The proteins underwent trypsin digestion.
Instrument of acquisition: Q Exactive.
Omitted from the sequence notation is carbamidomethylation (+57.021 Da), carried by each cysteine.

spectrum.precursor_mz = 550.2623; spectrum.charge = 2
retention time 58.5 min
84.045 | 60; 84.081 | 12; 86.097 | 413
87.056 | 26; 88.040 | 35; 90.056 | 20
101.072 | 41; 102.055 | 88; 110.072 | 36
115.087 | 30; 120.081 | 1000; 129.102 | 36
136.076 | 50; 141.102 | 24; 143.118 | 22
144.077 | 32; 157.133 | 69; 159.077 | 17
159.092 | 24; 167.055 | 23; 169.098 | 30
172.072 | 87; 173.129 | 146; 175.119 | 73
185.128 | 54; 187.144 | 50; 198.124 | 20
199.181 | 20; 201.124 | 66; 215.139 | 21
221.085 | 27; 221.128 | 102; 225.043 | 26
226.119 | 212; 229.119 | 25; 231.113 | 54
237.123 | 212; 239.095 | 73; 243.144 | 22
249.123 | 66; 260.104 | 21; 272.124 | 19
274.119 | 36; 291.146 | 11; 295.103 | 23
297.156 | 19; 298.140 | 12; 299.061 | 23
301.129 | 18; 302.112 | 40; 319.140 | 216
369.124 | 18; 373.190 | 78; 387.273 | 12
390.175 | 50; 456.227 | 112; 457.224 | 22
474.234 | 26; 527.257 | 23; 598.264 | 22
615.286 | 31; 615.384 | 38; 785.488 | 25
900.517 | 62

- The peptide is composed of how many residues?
  A total of 10 residues.

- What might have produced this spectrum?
  NGFAPQFTFA
Est. probability: 0.99

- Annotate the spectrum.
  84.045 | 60 immonium Q-NH3; 84.081 | 12 ?; 86.097 | 413 ?
87.056 | 26 a1; 88.040 | 35 ?; 90.056 | 20 y1
101.072 | 41 immonium Q; 102.055 | 88 ?; 110.072 | 36 ?
115.087 | 30 ?; 120.081 | 1000 immonium F; 129.102 | 36 ?
136.076 | 50 ?; 141.102 | 24 int AP-CO; 143.118 | 22 ?
144.077 | 32 a2; 157.133 | 69 ?; 159.077 | 17 ?
159.092 | 24 ?; 167.055 | 23 ?; 169.098 | 30 int AP
172.072 | 87 b2; 173.129 | 146 ?; 175.119 | 73 ?
185.128 | 54 ?; 187.144 | 50 ?; 198.124 | 20 int PQ-CO
199.181 | 20 ?; 201.124 | 66 ?; 215.139 | 21 ?
221.085 | 27 ?; 221.128 | 102 int FT-CO; 225.043 | 26 ?
226.119 | 212 int PQ; 229.119 | 25 ?; 231.113 | 54 int FT-H2O
237.123 | 212 y2; 239.095 | 73 ?; 243.144 | 22 ?
249.123 | 66 int FT; 260.104 | 21 ?; 272.124 | 19 ?
274.119 | 36 ?; 291.146 | 11 a3; 295.103 | 23 ?
297.156 | 19 int APQ; 298.140 | 12 ?; 299.061 | 23 ?
301.129 | 18 b3-H2O; 302.112 | 40 b3-NH3; 319.140 | 216 b3
369.124 | 18 ?; 373.190 | 78 int PQF; 387.273 | 12 ?
390.175 | 50 b4; 456.227 | 112 ?; 457.224 | 22 ?
474.234 | 26 int PQFT; 527.257 | 23 ?; 598.264 | 22 b6-NH3
615.286 | 31 b6; 615.384 | 38 ?; 785.488 | 25 ?
900.517 | 62 ?
Probable co-eluting peptide: SLDGLLDVLR [z=2] - 175.119 -> y1 | 201.124 -> b2 | 387.273 -> y3 | 615.384 -> y5 | 785.488 -> y7 | 900.517 -> y8